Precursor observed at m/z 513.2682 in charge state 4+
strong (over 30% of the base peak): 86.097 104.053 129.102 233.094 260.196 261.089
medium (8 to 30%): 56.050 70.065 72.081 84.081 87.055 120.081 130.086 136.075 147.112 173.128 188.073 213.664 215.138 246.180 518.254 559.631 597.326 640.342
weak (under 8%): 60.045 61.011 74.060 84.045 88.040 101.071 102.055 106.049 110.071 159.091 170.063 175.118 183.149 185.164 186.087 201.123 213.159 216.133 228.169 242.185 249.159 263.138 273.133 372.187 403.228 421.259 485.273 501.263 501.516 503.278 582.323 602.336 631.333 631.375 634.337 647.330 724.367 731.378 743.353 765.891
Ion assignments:
- 147.112: y1
- 74.060: y1++
- 260.196: y2
- 503.278: y4
- 631.375: y5
- 421.259: y7++
- 602.336: y10++
- 731.378: y12++
- 559.631: y14+++
- 597.326: y15+++
- 640.342: y16+++
- 261.089: b2
- 129.102: y1-H2O
- 130.086: y1-NH3
- 242.185: y2-H2O
- 485.273: y4-H2O
- 233.094: a2
- 173.128: IS-CO internal
- 201.123: IS internal
- 216.133: SK internal
- 372.187: KQD internal
- 582.323: PIKQD internal
- 60.045: immonium S
- 70.065: immonium P
- 84.045: immonium E-H2O
- 84.081: immonium K-NH3
- 86.097: immonium L/I
- 87.055: immonium N
- 88.040: immonium D
- 101.071: immonium Q
- 102.055: immonium E
- 104.053: immonium M
- 120.081: immonium F
Best hit: MEISKEETFNPIKQDIK 99%
PTMs: none; Elemental formula: C90H148N22O30S; Monoisotopic mass: 2049.0452 Da; Error: -0.8 ppm; Cleavages seen: 10 of 16; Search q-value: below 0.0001; Protein match: Inorganic pyrophosphatase (CNAG_02545, J9VM09); Protein's organism: Cryptococcus neoformans; Observed mass: 2049.044 Da

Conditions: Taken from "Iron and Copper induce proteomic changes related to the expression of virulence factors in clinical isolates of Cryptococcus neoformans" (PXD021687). Sample from Cryptococcus neoformans VNI. Experimental condition: strain: clinical isolate 2807 (VNI); material: cytoplasmic protein extract of yeast cells; medium: minimal medium. Protein cleavage by trypsin. Instrument of acquisition: Q Exactive HF.